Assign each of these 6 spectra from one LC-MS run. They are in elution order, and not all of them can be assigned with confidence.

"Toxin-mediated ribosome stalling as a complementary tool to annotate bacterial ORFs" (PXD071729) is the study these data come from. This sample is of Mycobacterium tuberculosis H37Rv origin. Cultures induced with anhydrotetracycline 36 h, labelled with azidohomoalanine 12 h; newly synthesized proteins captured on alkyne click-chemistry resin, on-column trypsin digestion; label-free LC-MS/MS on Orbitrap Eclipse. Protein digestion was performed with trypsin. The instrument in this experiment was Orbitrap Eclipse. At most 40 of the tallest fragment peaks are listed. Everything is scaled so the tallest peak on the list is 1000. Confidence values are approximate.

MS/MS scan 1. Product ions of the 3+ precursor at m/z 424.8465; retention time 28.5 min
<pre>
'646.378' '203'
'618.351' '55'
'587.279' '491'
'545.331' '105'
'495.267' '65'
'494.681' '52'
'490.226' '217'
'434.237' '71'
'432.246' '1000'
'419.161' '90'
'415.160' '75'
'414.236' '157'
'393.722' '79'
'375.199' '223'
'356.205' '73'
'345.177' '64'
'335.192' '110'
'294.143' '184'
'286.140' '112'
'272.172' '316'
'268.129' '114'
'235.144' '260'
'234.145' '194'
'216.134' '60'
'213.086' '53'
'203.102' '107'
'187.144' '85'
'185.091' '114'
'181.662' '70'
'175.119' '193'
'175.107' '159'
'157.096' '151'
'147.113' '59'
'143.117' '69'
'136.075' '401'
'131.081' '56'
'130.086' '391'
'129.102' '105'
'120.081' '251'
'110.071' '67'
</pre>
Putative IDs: {"QASEDEHWDR": "speculative, 35%"}
Measured neutral mass: 1271.518 Da
Fragment assignments: 175.119 (y1) | 110.071 (immonium H)
Likely interfering peptide: TTTIPTSK, charge 2, m/z 424.74; its peaks: 147.113 (y1) | 203.102 (b2) | 234.145 (y2) | 335.192 (y3) | 432.246 (y4) | 545.331 (y5) | 646.378 (y6)

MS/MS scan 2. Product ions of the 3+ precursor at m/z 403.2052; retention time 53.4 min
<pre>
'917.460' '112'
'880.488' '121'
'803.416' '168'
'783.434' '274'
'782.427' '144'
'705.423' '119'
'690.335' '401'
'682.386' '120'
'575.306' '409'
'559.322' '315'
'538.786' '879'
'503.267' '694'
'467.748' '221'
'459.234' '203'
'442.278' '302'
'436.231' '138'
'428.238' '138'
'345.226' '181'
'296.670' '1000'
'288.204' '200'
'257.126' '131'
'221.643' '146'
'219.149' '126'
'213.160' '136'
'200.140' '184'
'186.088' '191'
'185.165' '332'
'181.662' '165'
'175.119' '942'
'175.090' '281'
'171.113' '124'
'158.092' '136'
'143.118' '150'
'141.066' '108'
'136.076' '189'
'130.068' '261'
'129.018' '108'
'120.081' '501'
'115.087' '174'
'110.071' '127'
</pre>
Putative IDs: {"LSGM[+15.9949]LDTLDAR": "tentative, 50%"}
Measured neutral mass: 1206.594 Da
Fragment assignments: 175.119 (y1) | 575.306 (y5) | 690.335 (y6) | 803.416 (y7) | 158.092 (y1-NH3)

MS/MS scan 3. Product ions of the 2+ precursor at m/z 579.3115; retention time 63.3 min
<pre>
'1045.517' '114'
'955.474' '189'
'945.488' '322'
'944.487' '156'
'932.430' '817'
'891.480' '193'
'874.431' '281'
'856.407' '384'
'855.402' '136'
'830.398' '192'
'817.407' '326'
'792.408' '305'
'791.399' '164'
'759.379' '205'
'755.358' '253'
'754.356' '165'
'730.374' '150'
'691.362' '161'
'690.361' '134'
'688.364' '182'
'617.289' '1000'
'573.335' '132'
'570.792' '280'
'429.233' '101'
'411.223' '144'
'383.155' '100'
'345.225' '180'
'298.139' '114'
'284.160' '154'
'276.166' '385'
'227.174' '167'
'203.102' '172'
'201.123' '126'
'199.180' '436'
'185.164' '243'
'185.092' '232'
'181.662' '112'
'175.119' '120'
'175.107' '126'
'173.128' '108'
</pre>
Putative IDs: {"LIDSTPPASTR": "tentative, 50%"}
Measured neutral mass: 1156.608 Da
Fragment assignments: 175.119 (y1) | 276.166 (y2) | 227.174 (b2) | 429.233 (b4) | 411.223 (b4-H2O) | 199.180 (a2) | 570.792 (precursor-NH3^2+)

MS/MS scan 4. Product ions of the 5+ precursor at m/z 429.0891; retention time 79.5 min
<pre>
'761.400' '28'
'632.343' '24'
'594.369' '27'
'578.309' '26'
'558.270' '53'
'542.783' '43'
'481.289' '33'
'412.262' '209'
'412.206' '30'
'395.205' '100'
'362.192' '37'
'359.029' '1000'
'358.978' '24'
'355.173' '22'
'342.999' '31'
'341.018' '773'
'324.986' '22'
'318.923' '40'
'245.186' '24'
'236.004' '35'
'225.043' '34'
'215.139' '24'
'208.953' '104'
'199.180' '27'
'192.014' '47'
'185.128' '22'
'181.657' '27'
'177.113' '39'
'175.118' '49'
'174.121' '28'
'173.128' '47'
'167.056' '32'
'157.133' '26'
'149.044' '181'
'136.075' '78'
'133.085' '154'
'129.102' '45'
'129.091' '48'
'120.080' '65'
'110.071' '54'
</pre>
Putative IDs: unassigned
Measured neutral mass: 2140.409 Da

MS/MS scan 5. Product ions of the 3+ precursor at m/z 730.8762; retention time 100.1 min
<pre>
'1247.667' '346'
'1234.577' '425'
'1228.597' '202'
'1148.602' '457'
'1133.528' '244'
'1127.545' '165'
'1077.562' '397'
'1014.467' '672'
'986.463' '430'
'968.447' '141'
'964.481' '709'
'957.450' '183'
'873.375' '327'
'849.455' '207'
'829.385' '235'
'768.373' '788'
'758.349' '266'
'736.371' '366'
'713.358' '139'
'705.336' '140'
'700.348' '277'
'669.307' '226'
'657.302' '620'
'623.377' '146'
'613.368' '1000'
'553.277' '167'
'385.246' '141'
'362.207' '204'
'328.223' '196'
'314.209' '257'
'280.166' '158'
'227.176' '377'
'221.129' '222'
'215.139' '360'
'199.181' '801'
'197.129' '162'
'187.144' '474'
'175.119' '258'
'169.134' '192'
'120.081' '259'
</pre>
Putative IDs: none found
Measured neutral mass: 2189.607 Da
Some peaks fit a peptide that may have been co-isolated: THLMDAVPVTLGQEFSGYAR, charge 3, m/z 731.37; its peaks: 175.119 (y1) | 669.307 (b6) | 768.373 (b7) | 829.385 (y7) | 1014.467 (y9) | 1127.545 (y10) | 1228.597 (y11)

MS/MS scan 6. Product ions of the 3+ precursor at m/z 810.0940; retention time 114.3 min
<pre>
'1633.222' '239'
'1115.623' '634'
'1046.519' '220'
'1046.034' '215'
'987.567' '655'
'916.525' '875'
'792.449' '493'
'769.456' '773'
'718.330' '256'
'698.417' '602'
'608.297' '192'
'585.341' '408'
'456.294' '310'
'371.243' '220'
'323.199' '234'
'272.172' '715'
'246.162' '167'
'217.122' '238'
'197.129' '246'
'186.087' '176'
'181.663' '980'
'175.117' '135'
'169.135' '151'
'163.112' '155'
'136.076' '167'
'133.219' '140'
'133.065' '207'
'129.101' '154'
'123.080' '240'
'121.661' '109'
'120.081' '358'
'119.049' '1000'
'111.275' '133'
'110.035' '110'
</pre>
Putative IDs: no peptide assigned
Measured neutral mass: 2427.260 Da